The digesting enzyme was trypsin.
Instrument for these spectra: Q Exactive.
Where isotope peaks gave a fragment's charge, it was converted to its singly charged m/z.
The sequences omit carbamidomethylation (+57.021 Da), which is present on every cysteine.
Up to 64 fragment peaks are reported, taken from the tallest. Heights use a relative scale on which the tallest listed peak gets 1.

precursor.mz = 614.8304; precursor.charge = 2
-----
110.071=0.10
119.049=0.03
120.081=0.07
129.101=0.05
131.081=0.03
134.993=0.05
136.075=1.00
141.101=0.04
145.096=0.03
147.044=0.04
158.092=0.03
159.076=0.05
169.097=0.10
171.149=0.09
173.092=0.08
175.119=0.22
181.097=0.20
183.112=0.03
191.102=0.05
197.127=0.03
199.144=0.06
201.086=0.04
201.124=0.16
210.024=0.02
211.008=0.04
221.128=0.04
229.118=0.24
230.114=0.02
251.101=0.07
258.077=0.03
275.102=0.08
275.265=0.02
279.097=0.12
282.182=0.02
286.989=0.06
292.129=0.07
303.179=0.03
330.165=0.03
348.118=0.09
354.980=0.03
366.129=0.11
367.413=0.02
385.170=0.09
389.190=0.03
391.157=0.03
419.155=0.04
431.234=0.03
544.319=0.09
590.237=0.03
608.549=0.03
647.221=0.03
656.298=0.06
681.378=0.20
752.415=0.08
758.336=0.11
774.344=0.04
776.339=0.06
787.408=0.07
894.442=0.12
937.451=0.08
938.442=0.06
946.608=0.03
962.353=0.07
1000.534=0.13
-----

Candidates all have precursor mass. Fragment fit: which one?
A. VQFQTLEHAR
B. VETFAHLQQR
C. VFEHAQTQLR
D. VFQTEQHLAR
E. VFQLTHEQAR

B. In terms of matched b and y ions, the counts are 1 for A, 9 for B, 1 for C, 1 for D and 1 for E.

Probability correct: 90%
Fragment ions:
110.07: immonium H
120.08: immonium F
158.09: y1-NH3
175.12: y1
201.12: a2
229.12: b2
303.18: y2
330.17: b3
431.23: y3
544.32: y4
681.38: y5
752.42: y6
1000.53: y8